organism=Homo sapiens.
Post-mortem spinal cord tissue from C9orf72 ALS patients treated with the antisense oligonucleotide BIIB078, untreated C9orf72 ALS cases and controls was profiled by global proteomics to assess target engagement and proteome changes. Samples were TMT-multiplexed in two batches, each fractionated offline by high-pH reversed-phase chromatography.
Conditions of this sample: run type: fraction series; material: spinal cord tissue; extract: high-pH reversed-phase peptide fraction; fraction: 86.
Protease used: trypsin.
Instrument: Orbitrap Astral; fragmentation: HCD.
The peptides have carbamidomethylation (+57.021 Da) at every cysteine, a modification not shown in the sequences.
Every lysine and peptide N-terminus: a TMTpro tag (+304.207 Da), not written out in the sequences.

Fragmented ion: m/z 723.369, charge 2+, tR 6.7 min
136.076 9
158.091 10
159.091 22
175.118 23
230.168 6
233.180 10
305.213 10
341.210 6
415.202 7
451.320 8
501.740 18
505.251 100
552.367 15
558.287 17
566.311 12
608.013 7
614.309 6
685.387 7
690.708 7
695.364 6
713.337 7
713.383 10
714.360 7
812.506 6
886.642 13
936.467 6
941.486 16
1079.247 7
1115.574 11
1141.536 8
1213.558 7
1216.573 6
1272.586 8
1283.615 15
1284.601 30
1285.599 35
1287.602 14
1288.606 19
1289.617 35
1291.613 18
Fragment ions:
ion	m/z
y1-NH3	158.091
imm(W)	159.091
y1	175.118
cleaved tag	305.213
y4	505.251
b3	566.311
a4	685.387
b4-H2O	695.364
b4	713.383
precursor-H2O^2	714.360
b6	941.486
First choice: SSSFLDSGWR
P(correct): 65%
Alternatives: none in contention
Neutral mass: 1444.723 Da